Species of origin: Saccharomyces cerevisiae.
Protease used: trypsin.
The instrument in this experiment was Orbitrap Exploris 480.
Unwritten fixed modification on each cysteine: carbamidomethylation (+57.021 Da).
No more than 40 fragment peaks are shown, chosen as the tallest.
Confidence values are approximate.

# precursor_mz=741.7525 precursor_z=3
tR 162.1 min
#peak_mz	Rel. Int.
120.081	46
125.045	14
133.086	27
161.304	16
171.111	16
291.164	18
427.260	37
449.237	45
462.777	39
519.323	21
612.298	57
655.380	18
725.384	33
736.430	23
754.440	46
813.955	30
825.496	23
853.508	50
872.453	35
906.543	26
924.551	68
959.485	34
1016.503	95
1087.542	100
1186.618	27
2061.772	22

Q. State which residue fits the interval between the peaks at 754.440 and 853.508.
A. Gap 99.068: valine (V), residue mass 99.068.

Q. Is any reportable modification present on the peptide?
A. No, nothing to report.

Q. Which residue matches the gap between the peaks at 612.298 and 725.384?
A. Observed difference: 113.086. Matching residue: leucine or isoleucine (L/I). Residue mass: 113.084.

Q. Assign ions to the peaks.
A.
291.164  y(3) +SGK
449.237  y(5) +GT
612.298  y(6) +Y
725.384  y(7) +I
872.453  y(8) +F
959.485  y(9) +S
1016.503  y(10) +G
1087.542  y(11) +A
1186.618  y(12) +V
754.440  b(8)
853.508  b(9) +V
924.551  b(10) +A
736.430  b(8)-H2O
906.543  b(10)-H2O
171.111  int(GL)
120.081  imm F

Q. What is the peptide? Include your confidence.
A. VGLQAATLVALVAGSFIYGTSGK
Est. probability: 99%
Also possible: none in contention

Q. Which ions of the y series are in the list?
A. y3, y5, y6, y7, y8, y9, y10, y11 and y12.

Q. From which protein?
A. Respiratory supercomplex factor 1, mitochondrial (RCF1, Q03713), residues 68 to 90.

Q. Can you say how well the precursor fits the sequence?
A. The calculated value is m/z 741.7510, and the resulting error is +2.1 ppm.

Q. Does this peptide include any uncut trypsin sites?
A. No, none.